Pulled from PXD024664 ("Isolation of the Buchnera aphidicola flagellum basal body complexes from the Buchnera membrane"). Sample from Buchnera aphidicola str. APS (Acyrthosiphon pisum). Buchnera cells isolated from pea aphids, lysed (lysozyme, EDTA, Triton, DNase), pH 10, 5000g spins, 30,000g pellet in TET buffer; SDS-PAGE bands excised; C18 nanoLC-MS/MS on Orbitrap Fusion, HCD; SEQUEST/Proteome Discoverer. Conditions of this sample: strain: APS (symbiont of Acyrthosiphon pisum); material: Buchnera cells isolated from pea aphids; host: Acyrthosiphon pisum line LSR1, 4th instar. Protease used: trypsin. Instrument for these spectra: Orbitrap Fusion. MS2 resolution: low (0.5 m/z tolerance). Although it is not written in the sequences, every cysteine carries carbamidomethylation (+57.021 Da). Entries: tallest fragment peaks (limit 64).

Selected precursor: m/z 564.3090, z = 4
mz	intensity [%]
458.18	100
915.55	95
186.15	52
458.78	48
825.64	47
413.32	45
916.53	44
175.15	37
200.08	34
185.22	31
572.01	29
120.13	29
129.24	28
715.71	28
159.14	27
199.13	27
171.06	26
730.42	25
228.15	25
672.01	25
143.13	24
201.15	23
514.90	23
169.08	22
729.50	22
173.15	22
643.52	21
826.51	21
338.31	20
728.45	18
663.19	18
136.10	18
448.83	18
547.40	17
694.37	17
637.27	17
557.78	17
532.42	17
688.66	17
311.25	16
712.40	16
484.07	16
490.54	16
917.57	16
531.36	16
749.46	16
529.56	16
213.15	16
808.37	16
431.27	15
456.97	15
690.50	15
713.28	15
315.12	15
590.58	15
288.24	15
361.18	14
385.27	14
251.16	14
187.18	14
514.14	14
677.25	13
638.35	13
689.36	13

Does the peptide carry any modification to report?
The answer is no.

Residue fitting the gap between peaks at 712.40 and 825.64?
Taking the difference yields 113.24, in agreement with leucine or isoleucine (L/I), residue mass 113.08.

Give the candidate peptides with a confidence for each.
NVIHTFISSLNIPEEEKKR, probability 99%

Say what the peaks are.
* 120.13 = imm F
* 175.15 = y1
* 186.15 = a2
* 413.32 = b7²⁺ or y3-H2O
* 431.27 = y3
* 456.97 = b8²⁺
* 458.18 = y7²⁺
* 547.40 = b5-H2O
* 572.01 = y9²⁺
* 672.01 = y11²⁺
* 689.36 = y5
* 694.37 = b6-H2O or b18³⁺
* 712.40 = b6
* 715.71 = y12²⁺
* 825.64 = b7
* 826.51 = b7 iso1
* 915.55 = y7
* 916.53 = y7 iso1